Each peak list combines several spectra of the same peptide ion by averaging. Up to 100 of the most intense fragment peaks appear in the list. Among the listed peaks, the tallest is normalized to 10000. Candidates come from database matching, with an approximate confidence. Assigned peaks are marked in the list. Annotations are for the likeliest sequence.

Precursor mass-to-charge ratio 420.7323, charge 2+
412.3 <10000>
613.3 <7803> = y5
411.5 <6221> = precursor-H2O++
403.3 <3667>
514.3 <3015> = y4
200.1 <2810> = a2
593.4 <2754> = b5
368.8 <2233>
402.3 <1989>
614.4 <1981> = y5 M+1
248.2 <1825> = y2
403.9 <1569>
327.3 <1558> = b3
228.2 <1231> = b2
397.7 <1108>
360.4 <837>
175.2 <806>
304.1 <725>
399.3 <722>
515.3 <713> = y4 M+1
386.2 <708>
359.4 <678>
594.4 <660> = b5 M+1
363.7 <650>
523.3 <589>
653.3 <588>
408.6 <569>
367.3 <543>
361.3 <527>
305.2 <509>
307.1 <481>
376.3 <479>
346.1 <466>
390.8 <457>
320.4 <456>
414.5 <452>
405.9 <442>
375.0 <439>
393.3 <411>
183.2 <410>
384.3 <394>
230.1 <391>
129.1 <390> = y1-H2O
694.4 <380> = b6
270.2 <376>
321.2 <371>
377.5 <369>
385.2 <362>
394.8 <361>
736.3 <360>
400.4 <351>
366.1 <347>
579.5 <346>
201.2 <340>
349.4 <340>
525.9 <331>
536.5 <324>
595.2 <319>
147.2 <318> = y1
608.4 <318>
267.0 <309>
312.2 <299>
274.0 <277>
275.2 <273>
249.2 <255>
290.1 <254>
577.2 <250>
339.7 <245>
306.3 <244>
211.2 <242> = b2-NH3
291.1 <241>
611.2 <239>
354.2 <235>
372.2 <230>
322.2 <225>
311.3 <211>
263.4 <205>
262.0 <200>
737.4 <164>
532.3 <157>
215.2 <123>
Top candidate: NLVHETK (99%)
Explained intensity: 42%; Protein match: DNA topoisomerase 2 (top2, P08096); Taxon: Schizosaccharomyces pombe

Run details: Taxonomy: Schizosaccharomyces pombe. Fragmentation method: CID. Expect fragment mass errors of up to 0.5 m/z.